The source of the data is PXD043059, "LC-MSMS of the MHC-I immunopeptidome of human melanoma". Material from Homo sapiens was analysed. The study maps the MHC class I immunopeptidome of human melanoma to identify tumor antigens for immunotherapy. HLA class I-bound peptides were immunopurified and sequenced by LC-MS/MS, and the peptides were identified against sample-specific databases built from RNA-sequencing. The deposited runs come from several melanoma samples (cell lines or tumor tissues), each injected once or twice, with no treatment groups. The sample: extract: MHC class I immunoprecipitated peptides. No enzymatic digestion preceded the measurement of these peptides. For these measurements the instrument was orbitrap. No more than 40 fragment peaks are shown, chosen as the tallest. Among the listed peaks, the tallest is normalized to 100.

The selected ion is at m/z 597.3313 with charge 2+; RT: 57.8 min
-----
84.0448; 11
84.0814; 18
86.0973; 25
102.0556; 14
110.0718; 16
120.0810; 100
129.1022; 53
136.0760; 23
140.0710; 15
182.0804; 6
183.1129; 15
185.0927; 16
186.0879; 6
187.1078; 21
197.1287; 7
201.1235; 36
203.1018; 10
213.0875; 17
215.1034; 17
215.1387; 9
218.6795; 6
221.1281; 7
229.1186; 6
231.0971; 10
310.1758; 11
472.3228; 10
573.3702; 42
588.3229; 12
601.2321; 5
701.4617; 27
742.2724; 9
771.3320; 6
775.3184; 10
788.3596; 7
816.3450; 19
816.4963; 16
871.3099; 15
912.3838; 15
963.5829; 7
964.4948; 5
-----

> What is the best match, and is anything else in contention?
ETFDKTILRA - very strong, 99%

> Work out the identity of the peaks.
imm(E-H2O) 84.0448 | imm(K-NH3) 84.0814 | imm(L/I) 86.0973 | a1 102.0556 | imm(F) 120.0810 | TI-H2O internal 197.1287 | a2 203.1018 | b2-H2O 213.0875 | TI internal 215.1387 | b2 231.0971 | y4 472.3228 | y5 573.3702 | precursor-H2O++ 588.3229 | y6 701.4617 | y7 816.4963